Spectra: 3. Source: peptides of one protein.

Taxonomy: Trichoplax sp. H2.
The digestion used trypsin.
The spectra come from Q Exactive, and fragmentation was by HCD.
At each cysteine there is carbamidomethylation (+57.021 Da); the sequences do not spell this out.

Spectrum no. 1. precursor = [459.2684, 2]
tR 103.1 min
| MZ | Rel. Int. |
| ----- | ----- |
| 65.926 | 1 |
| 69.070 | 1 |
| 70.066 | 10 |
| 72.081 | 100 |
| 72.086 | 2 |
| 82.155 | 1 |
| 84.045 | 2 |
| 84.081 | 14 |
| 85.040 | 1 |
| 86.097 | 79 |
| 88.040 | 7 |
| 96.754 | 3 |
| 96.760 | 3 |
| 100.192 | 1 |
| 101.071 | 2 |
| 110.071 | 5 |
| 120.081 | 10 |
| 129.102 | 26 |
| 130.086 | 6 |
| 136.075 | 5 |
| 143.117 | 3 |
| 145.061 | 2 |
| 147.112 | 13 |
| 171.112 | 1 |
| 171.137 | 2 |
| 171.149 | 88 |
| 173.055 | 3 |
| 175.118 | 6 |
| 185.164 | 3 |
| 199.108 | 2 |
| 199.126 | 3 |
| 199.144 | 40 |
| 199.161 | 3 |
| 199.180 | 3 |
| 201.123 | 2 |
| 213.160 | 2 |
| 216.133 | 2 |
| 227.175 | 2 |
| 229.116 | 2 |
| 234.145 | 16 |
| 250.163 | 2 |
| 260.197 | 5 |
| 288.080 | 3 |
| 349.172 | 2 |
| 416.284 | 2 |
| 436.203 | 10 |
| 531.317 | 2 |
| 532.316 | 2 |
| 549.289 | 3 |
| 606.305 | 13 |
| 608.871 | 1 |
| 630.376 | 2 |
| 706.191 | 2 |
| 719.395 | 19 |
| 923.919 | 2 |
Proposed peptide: VVLGISDSK
Chance of being right: 0.99
Peaks accounted for:
m/z 147.112: y1
m/z 234.145: y2
m/z 349.172: y3
m/z 436.203: y4
m/z 549.289: y5
m/z 606.305: y6
m/z 719.395: y7
m/z 199.144: b2
m/z 129.102: y1-H2O
m/z 130.086: y1-NH3
m/z 216.133: y2-H2O
m/z 171.149: a2
m/z 143.117: int(LG-CO)
m/z 171.112: int(LG)
m/z 185.164: int(VL-CO)
m/z 201.123: int(IS)
m/z 213.160: int(VL)
m/z 72.081: Imm-V
m/z 84.081: Imm-K-NH3
m/z 86.097: Imm-L/I
m/z 88.040: Imm-D

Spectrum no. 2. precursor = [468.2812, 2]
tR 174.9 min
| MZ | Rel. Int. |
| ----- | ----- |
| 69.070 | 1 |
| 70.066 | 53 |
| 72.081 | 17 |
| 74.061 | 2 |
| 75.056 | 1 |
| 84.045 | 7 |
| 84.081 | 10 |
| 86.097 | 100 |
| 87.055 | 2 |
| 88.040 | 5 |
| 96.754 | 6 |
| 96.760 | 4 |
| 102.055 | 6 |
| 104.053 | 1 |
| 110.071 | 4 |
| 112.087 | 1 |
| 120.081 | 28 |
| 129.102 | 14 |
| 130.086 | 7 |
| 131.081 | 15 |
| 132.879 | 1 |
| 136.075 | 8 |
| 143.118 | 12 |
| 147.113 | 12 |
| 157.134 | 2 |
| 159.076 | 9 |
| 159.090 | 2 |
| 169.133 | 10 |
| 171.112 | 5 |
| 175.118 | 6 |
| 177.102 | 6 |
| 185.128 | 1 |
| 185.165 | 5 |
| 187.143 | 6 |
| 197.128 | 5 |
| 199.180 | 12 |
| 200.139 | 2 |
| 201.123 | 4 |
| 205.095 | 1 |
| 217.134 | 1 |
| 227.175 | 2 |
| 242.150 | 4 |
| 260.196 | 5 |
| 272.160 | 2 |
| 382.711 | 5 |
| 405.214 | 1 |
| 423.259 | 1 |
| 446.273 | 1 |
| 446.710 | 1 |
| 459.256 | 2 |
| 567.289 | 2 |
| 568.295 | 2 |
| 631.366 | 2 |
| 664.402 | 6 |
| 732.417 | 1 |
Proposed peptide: SALLQYLK
Chance of being right: 0.98
Peaks accounted for:
m/z 147.113: y1
m/z 260.196: y2
m/z 423.259: y3
m/z 664.402: y5
m/z 159.076: b2
m/z 272.160: b3
m/z 129.102: y1-H2O
m/z 130.086: y1-NH3
m/z 131.081: a2
m/z 405.214: int(LQY)
m/z 84.045: Imm-Q-NH3
m/z 84.081: Imm-K-NH3
m/z 86.097: Imm-L/I
m/z 136.075: Imm-Y

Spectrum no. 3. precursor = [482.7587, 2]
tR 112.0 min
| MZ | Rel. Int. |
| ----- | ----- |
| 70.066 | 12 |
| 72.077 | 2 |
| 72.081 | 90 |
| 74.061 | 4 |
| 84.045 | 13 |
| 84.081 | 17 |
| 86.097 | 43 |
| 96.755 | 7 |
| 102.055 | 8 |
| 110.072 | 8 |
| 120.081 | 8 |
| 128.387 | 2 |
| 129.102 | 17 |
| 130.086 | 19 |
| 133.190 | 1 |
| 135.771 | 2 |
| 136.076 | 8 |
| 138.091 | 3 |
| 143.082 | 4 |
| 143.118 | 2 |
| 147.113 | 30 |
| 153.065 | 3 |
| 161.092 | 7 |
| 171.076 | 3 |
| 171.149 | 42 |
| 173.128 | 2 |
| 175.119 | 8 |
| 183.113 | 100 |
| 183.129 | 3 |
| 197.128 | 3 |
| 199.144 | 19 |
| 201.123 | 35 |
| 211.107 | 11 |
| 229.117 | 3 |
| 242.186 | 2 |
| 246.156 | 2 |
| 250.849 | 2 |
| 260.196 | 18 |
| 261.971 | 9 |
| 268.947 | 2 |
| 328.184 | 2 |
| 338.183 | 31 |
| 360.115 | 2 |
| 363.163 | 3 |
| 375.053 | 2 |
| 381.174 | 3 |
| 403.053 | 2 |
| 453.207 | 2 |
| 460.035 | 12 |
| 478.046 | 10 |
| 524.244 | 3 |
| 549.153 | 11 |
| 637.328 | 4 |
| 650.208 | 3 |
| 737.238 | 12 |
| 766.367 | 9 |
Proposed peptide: VVELADYR
Chance of being right: 0.99
Peaks accounted for:
m/z 175.119: y1
m/z 338.183: y2
m/z 453.207: y3
m/z 524.244: y4
m/z 637.328: y5
m/z 766.367: y6
m/z 199.144: b2
m/z 328.184: b3
m/z 171.149: a2
m/z 72.081: Imm-V
m/z 84.045: Imm-E-H2O
m/z 86.097: Imm-L/I
m/z 102.055: Imm-E
m/z 136.076: Imm-Y

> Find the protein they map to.
Nucleolar protein 56 (TRIADDRAFT_28215, B3S2U4, Trichoplax adhaerens).

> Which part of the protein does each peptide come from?
VVLGISDSK (91-99), VVELADYR (271-278), SALLQYLK (279-286).

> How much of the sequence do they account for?
25 of 543 residues; coverage 5%.